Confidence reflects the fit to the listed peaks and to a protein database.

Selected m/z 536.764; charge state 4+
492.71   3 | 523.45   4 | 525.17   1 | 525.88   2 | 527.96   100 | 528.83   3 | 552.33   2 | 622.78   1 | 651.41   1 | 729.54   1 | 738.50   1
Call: LFVHHIEGAEN[Deamidated]GSTVEFEK
Conf.: 0.45
Not ruled out: anything else, probability 0.55
Peak labels: 552.33 [y4]

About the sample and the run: The sample analysed here came from Bacteroides thetaiotaomicron. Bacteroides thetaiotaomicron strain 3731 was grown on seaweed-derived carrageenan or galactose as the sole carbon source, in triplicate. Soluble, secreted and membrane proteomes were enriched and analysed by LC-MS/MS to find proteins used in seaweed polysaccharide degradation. Conditions of this sample: strain: 3731. Enzymatic digestion was performed using trypsin. The instrument was LTQ Orbitrap Classic, and the fragmentation method was CID. Low-resolution MS/MS; allow 0.5 m/z on fragment masses.